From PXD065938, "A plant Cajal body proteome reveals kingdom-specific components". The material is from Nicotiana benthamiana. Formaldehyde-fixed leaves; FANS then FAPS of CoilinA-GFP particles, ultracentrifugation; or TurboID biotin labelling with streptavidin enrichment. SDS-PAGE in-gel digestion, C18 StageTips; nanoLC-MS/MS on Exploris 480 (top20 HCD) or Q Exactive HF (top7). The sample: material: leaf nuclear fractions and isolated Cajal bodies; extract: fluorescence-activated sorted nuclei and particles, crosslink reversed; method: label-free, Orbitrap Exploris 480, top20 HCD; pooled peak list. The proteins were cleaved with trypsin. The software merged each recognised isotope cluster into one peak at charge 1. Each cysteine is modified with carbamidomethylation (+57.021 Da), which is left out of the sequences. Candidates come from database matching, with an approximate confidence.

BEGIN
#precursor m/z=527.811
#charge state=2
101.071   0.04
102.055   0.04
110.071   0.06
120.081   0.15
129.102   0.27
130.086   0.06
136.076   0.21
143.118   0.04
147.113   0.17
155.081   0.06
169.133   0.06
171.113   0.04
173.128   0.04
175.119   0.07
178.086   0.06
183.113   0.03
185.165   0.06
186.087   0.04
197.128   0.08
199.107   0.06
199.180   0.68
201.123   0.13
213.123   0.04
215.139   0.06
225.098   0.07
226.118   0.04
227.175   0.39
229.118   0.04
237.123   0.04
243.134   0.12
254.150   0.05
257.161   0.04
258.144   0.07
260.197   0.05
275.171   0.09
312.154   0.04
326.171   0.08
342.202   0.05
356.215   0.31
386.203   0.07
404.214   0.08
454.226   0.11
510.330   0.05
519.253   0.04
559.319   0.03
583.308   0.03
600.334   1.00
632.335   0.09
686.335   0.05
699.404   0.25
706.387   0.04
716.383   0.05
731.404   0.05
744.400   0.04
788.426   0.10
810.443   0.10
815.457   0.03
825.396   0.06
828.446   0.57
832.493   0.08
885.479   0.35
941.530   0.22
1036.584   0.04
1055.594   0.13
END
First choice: ILEVPVEQK, probability 99%
PTMs: none | Chemical formula: C48H83N11O15 | Monoisotopic mass: 1053.6070 Da | Explained intensity: 66% | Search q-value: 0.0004 | Neutral mass: 1053.607 Da
Fragment annotation: 101.071 -> immonium Q | 102.055 -> immonium E | 129.102 -> y1-H2O | 130.086 -> y1-NH3 | 147.113 -> y1 | 169.133 -> int. VP-CO | 197.128 -> int. VP | 199.180 -> a2 | 201.123 -> int. EV-CO | 215.139 -> int. LE-CO | 227.175 -> b2 | 229.118 -> int. EV | 243.134 -> int. LE | 257.161 -> y2-H2O | 258.144 -> y2-NH3 | 275.171 -> y2 | 326.171 -> int. EVP | 342.202 -> int. LEV | 356.215 -> b3 | 386.203 -> y3-H2O | 404.214 -> y3 | 454.226 -> int. PVEQ | 583.308 -> y5-NH3 | 600.334 -> y5 | 699.404 -> y6 | 828.446 -> y7 | 941.530 -> y8